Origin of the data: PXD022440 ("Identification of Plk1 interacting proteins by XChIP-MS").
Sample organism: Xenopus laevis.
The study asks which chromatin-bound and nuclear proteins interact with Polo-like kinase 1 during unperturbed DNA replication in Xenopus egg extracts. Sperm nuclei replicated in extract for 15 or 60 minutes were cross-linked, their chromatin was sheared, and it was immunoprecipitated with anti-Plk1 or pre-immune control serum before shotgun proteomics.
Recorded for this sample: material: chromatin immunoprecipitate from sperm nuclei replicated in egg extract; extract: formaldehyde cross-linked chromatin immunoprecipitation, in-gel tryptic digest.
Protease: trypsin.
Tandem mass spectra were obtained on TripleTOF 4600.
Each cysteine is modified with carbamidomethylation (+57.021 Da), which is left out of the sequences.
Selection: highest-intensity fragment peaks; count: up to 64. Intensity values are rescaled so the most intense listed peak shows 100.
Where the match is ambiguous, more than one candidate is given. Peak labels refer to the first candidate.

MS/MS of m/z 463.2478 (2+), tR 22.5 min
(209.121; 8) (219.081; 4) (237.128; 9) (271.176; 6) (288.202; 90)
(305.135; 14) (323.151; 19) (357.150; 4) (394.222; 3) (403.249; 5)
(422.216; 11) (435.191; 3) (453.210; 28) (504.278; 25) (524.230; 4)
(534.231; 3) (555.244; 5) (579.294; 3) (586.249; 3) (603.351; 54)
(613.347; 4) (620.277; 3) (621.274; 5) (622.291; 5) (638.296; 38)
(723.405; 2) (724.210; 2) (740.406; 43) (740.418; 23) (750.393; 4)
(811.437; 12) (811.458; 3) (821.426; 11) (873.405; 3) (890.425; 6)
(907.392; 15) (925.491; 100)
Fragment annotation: 288.202 is y2; 504.278 is y4; 603.351 is y5; 740.406 is y6; 811.437 is y7; 323.151 is b3; 422.216 is b4; 638.296 is b6; 271.176 is y2-NH3; 305.135 is b3-H2O; 620.277 is b6-H2O; 621.274 is b6-NH3; 394.222 is a4; 925.491 is precursor; 453.210 is internal HVTD
Assignment: NAHVTDLR, confident
Intensity explained: 78% | Bonds covered: 5 of 7 | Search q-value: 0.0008 | Species: Xenopus laevis